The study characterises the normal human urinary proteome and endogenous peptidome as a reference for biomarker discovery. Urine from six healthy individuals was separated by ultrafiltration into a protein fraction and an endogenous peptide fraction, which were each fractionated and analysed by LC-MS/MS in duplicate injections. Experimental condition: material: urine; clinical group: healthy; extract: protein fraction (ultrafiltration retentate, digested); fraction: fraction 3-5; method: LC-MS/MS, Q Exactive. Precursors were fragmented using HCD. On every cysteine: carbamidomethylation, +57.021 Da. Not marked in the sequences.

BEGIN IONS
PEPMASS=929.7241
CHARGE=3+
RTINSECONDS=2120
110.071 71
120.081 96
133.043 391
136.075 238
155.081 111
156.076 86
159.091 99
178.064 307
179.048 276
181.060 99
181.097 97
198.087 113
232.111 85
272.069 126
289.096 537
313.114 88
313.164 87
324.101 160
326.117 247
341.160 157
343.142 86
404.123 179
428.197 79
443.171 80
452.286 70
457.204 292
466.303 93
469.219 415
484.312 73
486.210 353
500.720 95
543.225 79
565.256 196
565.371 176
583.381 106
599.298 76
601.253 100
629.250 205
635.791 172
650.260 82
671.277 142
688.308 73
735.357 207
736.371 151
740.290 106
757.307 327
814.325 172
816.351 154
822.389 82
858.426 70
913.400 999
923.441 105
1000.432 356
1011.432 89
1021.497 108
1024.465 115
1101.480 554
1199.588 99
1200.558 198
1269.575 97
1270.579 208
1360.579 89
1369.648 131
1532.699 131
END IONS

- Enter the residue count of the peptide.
  24 amino acid residues.

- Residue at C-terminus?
  Cysteine, symbol C.

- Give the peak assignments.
  110.071 → immonium H
133.043 → a1
155.081 → int. PG
159.091 → immonium W
179.048 → y1
272.069 → b2-NH3
289.096 → b2
341.160 → int. PGW
404.123 → int. CDQ
428.197 → int. GPLC
443.171 → b4
457.204 → y8++
469.219 → int. QPGW
486.210 → y4
500.720 → y9++
565.256 → int. PGCLH
599.298 → y5
601.253 → a5
629.250 → b5
757.307 → b6
814.325 → b7
816.351 → y7
913.400 → y8
1000.432 → y9
1024.465 → b9
1101.480 → y10
1200.558 → y11
1360.579 → y12

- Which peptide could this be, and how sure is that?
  {"CQPGWQGPLCDQCVTSPGCLHGLC": "confident, 99%"}

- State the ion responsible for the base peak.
  The ion at m/z 913.400 is y8, corresponding to the last 8 residues (PGCLHGLC), charge 1+.

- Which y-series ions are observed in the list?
  y1, y4, y5, y7, y8, y9, y10, y11 and y12.

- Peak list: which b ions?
  b2, b4, b5, b6, b7 and b9.